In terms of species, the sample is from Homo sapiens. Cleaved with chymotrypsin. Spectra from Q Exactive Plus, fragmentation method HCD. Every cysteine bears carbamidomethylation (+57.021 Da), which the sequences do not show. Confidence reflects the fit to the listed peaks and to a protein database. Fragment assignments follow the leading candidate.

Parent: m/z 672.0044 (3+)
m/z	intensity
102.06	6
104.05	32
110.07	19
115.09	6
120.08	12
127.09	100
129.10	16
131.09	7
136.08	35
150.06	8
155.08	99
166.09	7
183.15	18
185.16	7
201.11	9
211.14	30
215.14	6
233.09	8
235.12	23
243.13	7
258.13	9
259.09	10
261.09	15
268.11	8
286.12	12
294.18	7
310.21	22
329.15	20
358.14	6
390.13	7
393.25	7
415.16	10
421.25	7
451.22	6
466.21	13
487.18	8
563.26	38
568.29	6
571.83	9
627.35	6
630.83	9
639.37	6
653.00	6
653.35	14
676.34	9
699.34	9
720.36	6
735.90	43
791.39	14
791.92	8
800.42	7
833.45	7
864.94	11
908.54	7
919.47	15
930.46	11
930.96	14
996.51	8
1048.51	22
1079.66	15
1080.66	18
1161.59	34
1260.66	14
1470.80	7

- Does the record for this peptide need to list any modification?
  No modifications to list.

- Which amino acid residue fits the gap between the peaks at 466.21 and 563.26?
  It works out to 97.05, which fits proline (P) (residue mass 97.05).

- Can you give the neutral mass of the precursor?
  M = (m/z − 1.00728) × 3 = 2012.991 Da.

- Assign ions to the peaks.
  166.09 y(1)
329.15 y(2)
466.21 y(3)
563.26 y(4)
676.34 y(5)
919.47 y(7)
1048.51 y(8)
1161.59 y(9)
1260.66 y(10)
630.83 y(10)++
1470.80 y(12)
735.90 y(12)++
800.42 y(13)++
864.94 y(14)++
930.46 y(15)++
653.00 y(16)+++
155.08 b(2)
286.12 b(3)
415.16 b(4)
268.11 b(3)-H2O
127.09 a(2)
258.13 a(3)
183.15 int PL-CO
211.14 int PL
215.14 int IE-CO
233.09 int ME-CO
235.12 int PH
243.13 int IE
259.09 int EE
261.09 int ME
310.21 int PLV
358.14 int PME
390.13 int MEE
487.18 int PMEE
102.06 immonium E
104.05 immonium M
110.07 immonium H
120.08 immonium F
136.08 immonium Y
930.96 y(15)++ 13C

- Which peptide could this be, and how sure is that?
  GPMEEPLVIEKDLPHYF (near certain, 99%)